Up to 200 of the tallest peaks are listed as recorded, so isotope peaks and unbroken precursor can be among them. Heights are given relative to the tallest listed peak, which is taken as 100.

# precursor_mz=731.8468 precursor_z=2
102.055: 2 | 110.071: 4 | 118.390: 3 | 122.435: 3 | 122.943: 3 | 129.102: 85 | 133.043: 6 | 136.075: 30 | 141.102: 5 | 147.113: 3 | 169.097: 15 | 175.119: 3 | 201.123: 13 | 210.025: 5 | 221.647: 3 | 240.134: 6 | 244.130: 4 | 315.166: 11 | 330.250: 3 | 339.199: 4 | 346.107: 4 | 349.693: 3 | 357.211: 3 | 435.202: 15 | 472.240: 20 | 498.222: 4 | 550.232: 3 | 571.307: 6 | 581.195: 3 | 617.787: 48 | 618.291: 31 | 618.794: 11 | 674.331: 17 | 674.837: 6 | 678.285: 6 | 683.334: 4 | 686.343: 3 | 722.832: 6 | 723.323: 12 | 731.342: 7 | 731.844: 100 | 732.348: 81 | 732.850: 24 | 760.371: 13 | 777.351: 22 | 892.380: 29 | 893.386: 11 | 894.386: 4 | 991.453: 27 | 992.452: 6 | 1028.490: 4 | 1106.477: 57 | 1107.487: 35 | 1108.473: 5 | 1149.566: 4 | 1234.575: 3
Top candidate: DLKDVDVQDMER
ID confidence: 99%
Mass error: +1.4 ppm
Matched intensity: 73%
Bond coverage: 10 of 11
Peak labels:
  102.06 immonium E
  175.12 y1
  201.12 a2
  244.13 internal KD
  339.20 b3-H2O
  357.21 b3
  435.20 y3
  472.24 b4
  550.23 y4
  571.31 b5
  617.79 y10++
  618.29 y10++ iso1
  618.79 y10++ iso2
  674.33 y11++
  674.84 y11++ iso1
  678.29 y5
  686.34 b6
  722.83 p-H2O++
  723.32 p-NH3++
  731.84 p++
  732.35 p++ iso1
  732.85 p++ iso2
  777.35 y6
  892.38 y7
  893.39 y7 iso1
  894.39 y7 iso2
  991.45 y8
  992.45 y8 iso1
  1028.49 b9
  1106.48 y9
  1107.49 y9 iso1
  1234.58 y10

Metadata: Venom (10 µg) reduced, alkylated, digested with trypsin/Glu-C/chymotrypsin at high and low ratios (MELD), pooled; nanoLC (HSS T3 C18) on Q Exactive Plus, positive mode, Top12 DDA. Experimental condition: organism: Tityus metuendus; material: crude soluble venom; extract: multi-enzymatic limited digestion (trypsin, Glu-C, chymotrypsin); method: nanoLC-MS/MS, Q Exactive Plus, positive mode, DDA Top12. Fragmentation | HCD.